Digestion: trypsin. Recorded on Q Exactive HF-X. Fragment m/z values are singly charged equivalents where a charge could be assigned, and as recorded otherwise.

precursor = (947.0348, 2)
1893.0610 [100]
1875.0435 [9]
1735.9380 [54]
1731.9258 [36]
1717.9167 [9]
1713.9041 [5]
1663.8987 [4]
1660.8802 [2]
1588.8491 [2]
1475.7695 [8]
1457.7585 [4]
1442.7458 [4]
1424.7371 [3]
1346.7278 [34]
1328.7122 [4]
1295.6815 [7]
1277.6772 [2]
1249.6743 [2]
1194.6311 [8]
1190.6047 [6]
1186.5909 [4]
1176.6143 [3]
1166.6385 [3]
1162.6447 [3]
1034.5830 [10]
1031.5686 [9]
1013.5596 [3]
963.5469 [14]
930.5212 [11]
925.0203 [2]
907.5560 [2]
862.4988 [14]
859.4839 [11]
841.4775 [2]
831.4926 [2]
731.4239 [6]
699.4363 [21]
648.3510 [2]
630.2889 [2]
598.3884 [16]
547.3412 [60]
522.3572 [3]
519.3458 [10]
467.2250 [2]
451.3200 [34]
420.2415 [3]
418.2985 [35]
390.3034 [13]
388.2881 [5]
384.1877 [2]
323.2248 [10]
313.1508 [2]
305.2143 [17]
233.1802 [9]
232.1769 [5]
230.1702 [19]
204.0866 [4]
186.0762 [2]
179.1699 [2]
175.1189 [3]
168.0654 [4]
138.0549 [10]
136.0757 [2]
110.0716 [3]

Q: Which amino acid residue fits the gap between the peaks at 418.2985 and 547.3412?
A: For a gap of 129.0427, the match is glutamate (E), with residue mass 129.0426.

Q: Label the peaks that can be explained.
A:
y1 +K[TMTpro]: 451.3200
y2 +F: 598.3884
y3 +T: 699.4363
y4 +Y: 862.4988
y5 +T: 963.5469
y6 +A: 1034.5830
y7 +Q: 1162.6447
y8 +S: 1249.6743
y9 +P: 1346.7278
y10 +E: 1475.7695
b1 +[TMTpro]-L: 418.2985
b2 +E: 547.3412
b4 +PS: 731.4239
b5 +Q: 859.4839
b6 +A: 930.5212
b7 +T: 1031.5686
b8 +Y: 1194.6311
b9 +T: 1295.6815
b10 +F: 1442.7458
y9-H2O: 1328.7122
y10-H2O: 1457.7585
b5-H2O: 841.4775
b7-H2O: 1013.5596
b8-H2O: 1176.6143
b9-H2O: 1277.6772
b10-H2O: 1424.7371
a1: 390.3034
a2: 519.3458
a5: 831.4926
a8: 1166.6385
parent: 1893.0610
PSQ internal: 313.1508
PSQA internal: 384.1877
Y immonium: 136.0757
tag ion: 305.2143

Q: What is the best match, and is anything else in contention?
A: [TMTpro]-LEPSQATYTFK[TMTpro]
Confidence: 99%

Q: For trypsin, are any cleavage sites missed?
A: No site was missed.